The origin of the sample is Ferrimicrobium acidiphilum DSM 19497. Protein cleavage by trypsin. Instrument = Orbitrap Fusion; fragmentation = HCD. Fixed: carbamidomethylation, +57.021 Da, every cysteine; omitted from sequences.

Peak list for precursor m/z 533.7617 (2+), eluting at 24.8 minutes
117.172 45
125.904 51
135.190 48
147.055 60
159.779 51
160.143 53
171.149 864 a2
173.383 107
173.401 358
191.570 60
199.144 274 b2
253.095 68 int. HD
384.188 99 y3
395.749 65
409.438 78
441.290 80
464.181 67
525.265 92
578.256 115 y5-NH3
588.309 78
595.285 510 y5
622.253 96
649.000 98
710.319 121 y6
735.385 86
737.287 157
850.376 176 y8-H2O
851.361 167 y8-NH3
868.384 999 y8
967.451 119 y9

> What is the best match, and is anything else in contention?
* VVGTDPNHDI [confident, 99%]

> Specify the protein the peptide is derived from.
Putative serine protease HtrA (htrA, A0A0D8FYJ5), residues 272 to 281.

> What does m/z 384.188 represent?
m/z 384.188: y3, the last 3 residues (HDI), charge 1+.

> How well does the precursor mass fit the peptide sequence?
The mass error is -0.2 ppm, as the calculated m/z is 533.7618.